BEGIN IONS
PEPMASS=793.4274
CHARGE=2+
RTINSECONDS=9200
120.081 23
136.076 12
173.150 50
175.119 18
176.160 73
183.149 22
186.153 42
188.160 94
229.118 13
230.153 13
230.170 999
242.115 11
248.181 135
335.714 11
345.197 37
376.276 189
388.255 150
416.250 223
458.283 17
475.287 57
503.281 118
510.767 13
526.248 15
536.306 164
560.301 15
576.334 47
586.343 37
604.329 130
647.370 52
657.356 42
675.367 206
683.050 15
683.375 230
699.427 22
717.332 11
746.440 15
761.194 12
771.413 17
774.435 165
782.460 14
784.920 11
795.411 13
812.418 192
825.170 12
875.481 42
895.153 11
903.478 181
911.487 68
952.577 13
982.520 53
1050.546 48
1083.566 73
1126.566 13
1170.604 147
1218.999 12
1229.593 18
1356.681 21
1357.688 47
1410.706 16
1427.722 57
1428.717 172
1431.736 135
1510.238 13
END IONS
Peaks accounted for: y_1 376.276; y_2 536.306; y_3 683.375; y_4 812.418; y_5 911.487; y_6 982.520; y_7 1083.566; y_8 1170.604; b_1 416.250; b_2 503.281; b_3 604.329; b_4 675.367; b_5 774.435; b_6 903.478; b_7 1050.546; b_4-H2O 657.356; a_1 388.255; a_2 475.287; a_3 576.334; a_4 647.370; a_5 746.440; a_6 875.481; precursor-NH3^2 784.920; internal VE 229.118; imm(F) 120.081; intact tag 230.170
Ranked matches:
  [TMT6plex]-WSTAVEFC[Carbamidomethyl]K[TMT6plex] - 0.99
Mods: a TMT 6/10/11-plex tag on the N-terminus, carbamidomethylation on C8 and a TMT 6/10/11-plex tag on K9
Molecular formula: C67[13C]8H114N14[15N]2O19S
Theoretical neutral mass: 1584.8376 Da
Precursor mass error: +1.7 ppm
Share of listed intensity explained: 74%
Bond coverage: 8 of 8
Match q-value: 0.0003
Residues the ladder does not order: none

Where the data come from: Organism(s): Homo sapiens. Sample conditions: material: lung tissue; clinical group: never-smoker lung adenocarcinoma without EGFR or ALK alteration; extract: tryptic peptides, high-pH reversed-phase fraction, global proteome; fraction: 14. Enzyme: trypsin. The fragmentation method was HCD, and the measurements were made on Q Exactive.